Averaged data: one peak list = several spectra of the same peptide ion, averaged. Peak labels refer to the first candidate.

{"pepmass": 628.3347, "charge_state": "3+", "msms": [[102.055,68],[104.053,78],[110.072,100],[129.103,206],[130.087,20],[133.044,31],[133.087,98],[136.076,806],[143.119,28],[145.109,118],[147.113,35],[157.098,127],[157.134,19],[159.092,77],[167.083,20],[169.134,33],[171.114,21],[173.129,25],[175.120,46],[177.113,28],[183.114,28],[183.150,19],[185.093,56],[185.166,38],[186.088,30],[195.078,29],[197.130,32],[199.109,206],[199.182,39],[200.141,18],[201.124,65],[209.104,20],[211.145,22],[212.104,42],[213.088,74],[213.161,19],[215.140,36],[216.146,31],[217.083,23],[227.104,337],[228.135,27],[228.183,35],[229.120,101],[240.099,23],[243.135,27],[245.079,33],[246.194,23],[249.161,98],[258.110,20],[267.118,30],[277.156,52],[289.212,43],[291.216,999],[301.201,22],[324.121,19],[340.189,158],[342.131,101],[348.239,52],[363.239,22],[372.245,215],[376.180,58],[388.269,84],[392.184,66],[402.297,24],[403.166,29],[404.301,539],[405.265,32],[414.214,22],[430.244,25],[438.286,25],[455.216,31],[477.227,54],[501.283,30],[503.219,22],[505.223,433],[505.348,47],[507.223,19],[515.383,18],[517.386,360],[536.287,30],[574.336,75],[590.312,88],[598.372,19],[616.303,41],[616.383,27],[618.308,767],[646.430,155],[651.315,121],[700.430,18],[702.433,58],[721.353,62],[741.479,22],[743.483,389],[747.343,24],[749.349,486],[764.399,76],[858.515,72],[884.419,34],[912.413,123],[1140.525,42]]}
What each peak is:
y(1) +K[iTRAQ4plex] 291.22
y(2) +I 404.30
y(3) +L 517.39
y(4) +E 646.43
y(5) +P 743.48
y(5)++ 372.25
y(6) +D 858.52
b(1) +[iTRAQ4plex]-A 216.15
b(2) +C[Carbamidomethyl] 376.18
b(3) +E 505.22
b(4) +L 618.31
b(5) +M 749.35
b(6) +Y 912.41
b(8) +LD 1140.53
y(5)-H2O++ 363.24
a(3) 477.23
a(4) 590.31
a(5) 721.35
a(6) 884.42
internal DP-CO 185.09
internal PE-CO 199.11
internal LD-CO 201.12
internal DP 213.09
internal EL-CO 215.14
internal PE 227.10
internal LD 229.12
internal EL 243.14
internal YL-CO 249.16
internal YL 277.16
internal DPE-H2O 324.12
internal PEL 340.19
internal DPE 342.13
internal YLD 392.18
internal C[Carbamidomethyl]EL 403.17
internal LDPE 455.22
E immonium 102.06
M immonium 104.05
C(cam) immonium 133.04
Y immonium 136.08
tag ion 145.11
Candidates:
- [iTRAQ4plex]-AC[Carbamidomethyl]ELMYLDPELIK[iTRAQ4plex] (confidence 99%)
Explained intensity: 76% | Bonds covered: 12 of 12 | Source protein: Myosin-A (MyoA, Q8IDR3)

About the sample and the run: The origin of the sample is Plasmodium falciparum. Peptides were fragmented with HCD.